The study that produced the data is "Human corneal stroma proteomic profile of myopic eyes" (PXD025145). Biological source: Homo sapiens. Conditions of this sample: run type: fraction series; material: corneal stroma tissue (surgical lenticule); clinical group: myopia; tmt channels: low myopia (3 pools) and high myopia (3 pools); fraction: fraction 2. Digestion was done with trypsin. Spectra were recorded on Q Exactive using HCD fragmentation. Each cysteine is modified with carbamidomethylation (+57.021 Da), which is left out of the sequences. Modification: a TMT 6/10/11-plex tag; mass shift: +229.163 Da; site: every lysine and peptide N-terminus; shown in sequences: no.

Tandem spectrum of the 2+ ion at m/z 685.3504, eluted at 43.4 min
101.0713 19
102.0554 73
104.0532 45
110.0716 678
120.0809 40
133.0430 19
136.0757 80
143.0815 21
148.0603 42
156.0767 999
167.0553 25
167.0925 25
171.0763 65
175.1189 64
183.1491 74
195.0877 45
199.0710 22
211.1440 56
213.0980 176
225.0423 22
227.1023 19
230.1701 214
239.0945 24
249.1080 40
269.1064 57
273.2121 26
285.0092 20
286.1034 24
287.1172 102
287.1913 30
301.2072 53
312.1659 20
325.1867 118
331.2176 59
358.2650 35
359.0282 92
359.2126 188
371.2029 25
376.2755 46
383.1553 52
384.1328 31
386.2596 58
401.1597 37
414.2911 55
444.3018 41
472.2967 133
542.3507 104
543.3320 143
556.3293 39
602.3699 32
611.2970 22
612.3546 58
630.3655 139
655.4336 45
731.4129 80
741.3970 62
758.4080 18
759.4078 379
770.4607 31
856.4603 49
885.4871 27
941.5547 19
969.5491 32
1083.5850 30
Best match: EIASEPLNMH
Probability: 0.99
Also possible: n/a
Monoisotopic mass: 1368.6910 Da
Precursor error: -3.5 ppm
Backbone bonds with an ion: 9 of 9
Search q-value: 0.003
Source protein: Collagen alpha-3(VI) chain (COL6A3, P12111)
Position in protein: 187-196
Taxon: Homo sapiens
Precursor neutral mass: 1368.686 Da
Fragment matches: 156.0767 y1 | 287.1172 y2 | 401.1597 y3 | 611.2970 y5 | 359.2126 b1 | 472.2967 b2 | 543.3320 b3 | 630.3655 b4 | 759.4078 b5 | 856.4603 b6 | 969.5491 b7 | 1083.5850 b8 | 269.1064 y2-H2O | 384.1328 y3-NH3 | 612.3546 b4-H2O | 741.3970 b5-H2O | 331.2176 a1 | 444.3018 a2 | 602.3699 a4 | 731.4129 a5 | 941.5547 a7 | 183.1491 internal PL-CO | 211.1440 internal PL | 227.1023 internal EP | 325.1867 internal PLN | 102.0554 E immonium | 104.0532 M immonium | 110.0716 H immonium | 230.1701 tag ion